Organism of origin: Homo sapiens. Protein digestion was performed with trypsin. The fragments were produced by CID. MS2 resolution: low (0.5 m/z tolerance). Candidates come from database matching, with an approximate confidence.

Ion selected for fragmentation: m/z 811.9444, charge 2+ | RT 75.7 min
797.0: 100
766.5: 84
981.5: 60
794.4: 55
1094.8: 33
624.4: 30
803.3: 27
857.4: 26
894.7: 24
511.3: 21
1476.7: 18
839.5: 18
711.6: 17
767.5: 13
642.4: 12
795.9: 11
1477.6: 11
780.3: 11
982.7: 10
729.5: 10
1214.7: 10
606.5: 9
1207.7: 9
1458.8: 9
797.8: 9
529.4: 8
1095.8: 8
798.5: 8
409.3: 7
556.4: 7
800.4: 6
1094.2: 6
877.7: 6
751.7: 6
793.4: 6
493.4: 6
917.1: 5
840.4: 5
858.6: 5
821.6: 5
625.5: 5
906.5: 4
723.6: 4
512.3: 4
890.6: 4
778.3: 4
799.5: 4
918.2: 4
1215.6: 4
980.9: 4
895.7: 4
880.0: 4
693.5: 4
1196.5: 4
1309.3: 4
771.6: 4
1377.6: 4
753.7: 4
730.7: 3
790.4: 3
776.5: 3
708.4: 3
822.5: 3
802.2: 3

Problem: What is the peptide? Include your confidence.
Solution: GSGLTILSQPLM(+15.99)YVK - 0.98

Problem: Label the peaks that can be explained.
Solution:
y3 409.3
y4 556.4
y6 766.5
y7 894.7
y8 981.5
y9 1094.8
y10 1207.7
b6 529.4
b7 642.4
b8 729.5
b9 857.4
b12 1214.7
b13 1377.6
b14 1476.7
b6-H2O 511.3
b7-H2O 624.4
b9-H2O 839.5
b12-H2O 1196.5
b14-H2O 1458.8
y12 2+ or b8-H2O 711.6
precursor-H2O 2+ 803.3
b6-H2O iso1 512.3
b7-H2O iso1 625.5
b8 iso1 730.7
y6 iso1 767.5
b9 iso1 858.6
y7 iso1 895.7
y8 iso1 982.7
y9 iso1 1095.8
b12 iso1 1215.6
b14 iso1 1477.6

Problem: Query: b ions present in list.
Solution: b6, b7, b8, b9, b12, b13 and b14.

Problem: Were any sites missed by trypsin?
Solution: No missed sites.

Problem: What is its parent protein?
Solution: Mitochondrial carrier homolog 2 (MTCH2, Q9Y6C9), residues 11 to 25.

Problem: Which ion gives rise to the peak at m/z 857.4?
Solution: The peak at m/z 857.4 is the ion b9, which here means the first 9 residues (GSGLTILSQ), charge 1+.